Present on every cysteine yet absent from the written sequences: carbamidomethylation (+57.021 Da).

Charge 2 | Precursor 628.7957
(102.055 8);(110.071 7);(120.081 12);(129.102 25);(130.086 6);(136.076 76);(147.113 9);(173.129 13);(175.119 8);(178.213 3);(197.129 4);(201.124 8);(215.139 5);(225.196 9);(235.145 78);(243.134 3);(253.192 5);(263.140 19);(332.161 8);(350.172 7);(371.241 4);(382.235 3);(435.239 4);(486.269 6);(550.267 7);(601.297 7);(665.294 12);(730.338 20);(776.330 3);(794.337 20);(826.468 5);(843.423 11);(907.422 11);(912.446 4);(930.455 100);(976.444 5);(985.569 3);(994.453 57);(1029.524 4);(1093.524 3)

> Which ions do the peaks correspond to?
175.119 y1 +R, 435.239 y3 +LM[+15.9949], 550.267 y4 +D, 665.294 y5 +D, 794.337 y6 +E, 907.422 y7 +L, 994.453 y8 +S, 1093.524 y9 +V, 263.140 b2 +YV, 350.172 b3 +S, 371.241 y3-CH4SO, 486.269 y4-CH4SO, 601.297 y5-CH4SO, 730.338 y6-CH4SO, 776.330 y6-H2O, 843.423 y7-CH4SO, 930.455 y8-CH4SO, 976.444 y8-H2O, 1029.524 y9-CH4SO, 332.161 b3-H2O, 235.145 a2, 173.129 internal SL-CO, 201.124 internal SL, 215.139 internal LE-CO, 243.134 internal LE, 102.055 imm E, 136.076 imm Y

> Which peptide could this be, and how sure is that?
YVSLEDDLM[+15.9949]R
ID confidence: 99%
Also possible: none

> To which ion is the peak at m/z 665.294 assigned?
m/z 665.294, ion y5, the last 5 residues (DDLMR), charge 1+.

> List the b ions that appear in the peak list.
b2 and b3.